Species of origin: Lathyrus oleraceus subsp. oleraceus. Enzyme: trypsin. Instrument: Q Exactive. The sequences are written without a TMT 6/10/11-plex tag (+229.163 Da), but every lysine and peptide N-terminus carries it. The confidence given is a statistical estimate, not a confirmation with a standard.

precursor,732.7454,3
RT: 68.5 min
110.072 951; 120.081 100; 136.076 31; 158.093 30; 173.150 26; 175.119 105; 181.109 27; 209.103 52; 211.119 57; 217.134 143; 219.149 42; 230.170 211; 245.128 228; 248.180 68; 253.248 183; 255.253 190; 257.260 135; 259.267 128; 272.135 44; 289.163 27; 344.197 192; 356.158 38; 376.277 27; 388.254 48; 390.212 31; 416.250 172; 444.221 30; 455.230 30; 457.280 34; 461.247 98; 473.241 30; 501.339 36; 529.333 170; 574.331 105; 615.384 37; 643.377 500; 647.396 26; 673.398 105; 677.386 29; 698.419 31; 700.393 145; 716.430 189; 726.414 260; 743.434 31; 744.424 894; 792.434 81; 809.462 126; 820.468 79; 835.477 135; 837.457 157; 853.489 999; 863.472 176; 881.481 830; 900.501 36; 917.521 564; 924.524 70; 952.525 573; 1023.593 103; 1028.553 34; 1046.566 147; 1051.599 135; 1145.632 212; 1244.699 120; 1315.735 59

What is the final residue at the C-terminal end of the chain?
R, that is, arginine.

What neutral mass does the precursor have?
It is 2195.214 Da, since (m/z − 1.00728) × 3 gives that value.

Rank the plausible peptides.
WLNTHAVVEPFVIATNR (99%)

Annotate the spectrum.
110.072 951 immonium H; 120.081 100 immonium F; 136.076 31 none; 158.093 30 y1-NH3; 173.150 26 none; 175.119 105 y1; 181.109 27 int. HA-CO; 209.103 52 int. HA; 211.119 57 none; 217.134 143 int. PF-CO; 219.149 42 none; 230.170 211 intact tag; 245.128 228 int. PF; 248.180 68 none; 253.248 183 none; 255.253 190 none; 257.260 135 none; 259.267 128 none; 272.135 44 y2-NH3; 289.163 27 y2; 344.197 192 int. PFV; 356.158 38 none; 376.277 27 none; 388.254 48 a1; 390.212 31 y3; 416.250 172 b1; 444.221 30 y4-NH3; 455.230 30 none; 457.280 34 int. PFVI; 461.247 98 y4; 473.241 30 int. VEPF; 501.339 36 a2; 529.333 170 b2; 574.331 105 y5; 615.384 37 a3; 643.377 500 b3; 647.396 26 none; 673.398 105 y6; 677.386 29 none; 698.419 31 none; 700.393 145 none; 716.430 189 a4; 726.414 260 b4-H2O; 743.434 31 none; 744.424 894 b4; 792.434 81 none; 809.462 126 none; 820.468 79 y7; 835.477 135 none; 837.457 157 none; 853.489 999 a5; 863.472 176 b5-H2O; 881.481 830 b5; 900.501 36 y8-NH3; 917.521 564 y8; 924.524 70 a6; 952.525 573 b6; 1023.593 103 a7; 1028.553 34 y9-H2O; 1046.566 147 y9; 1051.599 135 b7; 1145.632 212 y10; 1244.699 120 y11; 1315.735 59 y12

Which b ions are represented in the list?
b1, b2, b3, b4, b5, b6 and b7.

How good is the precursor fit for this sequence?
We calculate m/z 732.7424, so the error is +4.1 ppm.